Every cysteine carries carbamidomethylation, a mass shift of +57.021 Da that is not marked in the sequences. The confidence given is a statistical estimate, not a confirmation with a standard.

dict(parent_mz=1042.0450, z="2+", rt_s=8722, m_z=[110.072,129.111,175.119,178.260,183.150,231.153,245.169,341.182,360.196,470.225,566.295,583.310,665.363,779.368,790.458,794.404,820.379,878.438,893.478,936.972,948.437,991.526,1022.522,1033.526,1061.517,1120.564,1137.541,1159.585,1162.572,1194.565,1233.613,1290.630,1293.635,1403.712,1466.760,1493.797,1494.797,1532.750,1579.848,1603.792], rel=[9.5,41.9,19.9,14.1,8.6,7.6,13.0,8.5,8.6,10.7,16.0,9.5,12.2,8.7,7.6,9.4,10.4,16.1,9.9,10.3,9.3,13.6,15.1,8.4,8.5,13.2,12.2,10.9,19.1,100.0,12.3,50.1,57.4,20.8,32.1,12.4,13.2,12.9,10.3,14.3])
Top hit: PLPTAAELGATLQSAQETER - 90%
Chemical formula: C88H147N25O33; Theoretical neutral mass: 2082.0593 Da; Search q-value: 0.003
Labelled peaks: 175.119 -> y1 | 183.150 -> a2 | 341.182 -> int. PTAA | 470.225 -> int. PTAAE | 583.310 -> int. PTAAEL | 820.379 -> y7 | 936.972 -> y18^2+ | 948.437 -> y8 | 1033.526 -> parent-NH3^2+ | 1061.517 -> y9 | 1162.572 -> y10 | 1233.613 -> y11 | 1290.630 -> y12 | 1403.712 -> y13 | 1532.750 -> y14 | 1603.792 -> y15

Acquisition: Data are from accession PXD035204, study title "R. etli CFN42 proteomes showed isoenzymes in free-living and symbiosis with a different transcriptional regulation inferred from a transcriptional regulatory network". organism=Rhizobium etli CFN 42. Proteins were digested with trypsin. Note that the data were acquired on LTQ with HCD fragmentation.